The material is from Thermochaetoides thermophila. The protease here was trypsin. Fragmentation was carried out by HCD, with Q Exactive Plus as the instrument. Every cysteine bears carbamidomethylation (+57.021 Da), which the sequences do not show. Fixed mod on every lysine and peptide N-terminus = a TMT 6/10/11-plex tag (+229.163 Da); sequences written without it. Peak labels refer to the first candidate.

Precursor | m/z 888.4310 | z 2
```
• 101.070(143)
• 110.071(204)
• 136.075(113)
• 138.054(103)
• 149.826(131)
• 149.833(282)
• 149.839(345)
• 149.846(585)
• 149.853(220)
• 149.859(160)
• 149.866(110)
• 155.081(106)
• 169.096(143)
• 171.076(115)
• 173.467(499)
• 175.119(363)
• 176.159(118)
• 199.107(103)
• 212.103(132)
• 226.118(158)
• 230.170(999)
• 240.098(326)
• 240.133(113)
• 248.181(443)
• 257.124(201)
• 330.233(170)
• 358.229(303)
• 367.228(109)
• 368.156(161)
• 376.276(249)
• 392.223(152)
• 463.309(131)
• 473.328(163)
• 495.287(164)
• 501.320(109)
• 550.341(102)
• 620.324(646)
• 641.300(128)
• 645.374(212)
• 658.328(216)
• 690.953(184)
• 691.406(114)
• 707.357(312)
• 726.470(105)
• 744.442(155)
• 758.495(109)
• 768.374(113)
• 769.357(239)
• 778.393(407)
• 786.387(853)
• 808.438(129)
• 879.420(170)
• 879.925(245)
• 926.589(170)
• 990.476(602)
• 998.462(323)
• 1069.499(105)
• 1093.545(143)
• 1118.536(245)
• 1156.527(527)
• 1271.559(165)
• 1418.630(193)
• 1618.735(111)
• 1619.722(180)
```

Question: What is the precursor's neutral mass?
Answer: 1774.847 Da, where the mass equals 2 times (m/z − 1.00728).

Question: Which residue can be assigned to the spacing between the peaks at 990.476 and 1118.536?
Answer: Observed difference: 128.060. Matching residue: glutamine (Q). Residue mass: 128.059.

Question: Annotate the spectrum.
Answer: 101.070 -> immonium Q; 169.096 -> internal AP; 175.119 -> y1; 226.118 -> internal QP; 230.170 -> tag ion; 330.233 -> a1; 358.229 -> b1; 620.324 -> b3; 641.300 -> y6-NH3; 658.328 -> y6; 707.357 -> b4; 768.374 -> y7-H2O; 769.357 -> y7-NH3; 778.393 -> b5; 786.387 -> y7; 879.420 -> precursor-H2O^2+; 879.925 -> precursor-NH3^2+; 990.476 -> b7; 998.462 -> y9; 1069.499 -> y10; 1118.536 -> b8; 1156.527 -> y11; 1271.559 -> y12; 1418.630 -> y13

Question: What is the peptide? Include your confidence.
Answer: QFDSAPDQPQNSGR
Assignment confidence: 0.99
Could also be: -

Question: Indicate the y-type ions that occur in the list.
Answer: y1, y6, y7, y9, y10, y11, y12 and y13.

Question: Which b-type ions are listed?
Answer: b1, b3, b4, b5, b7 and b8.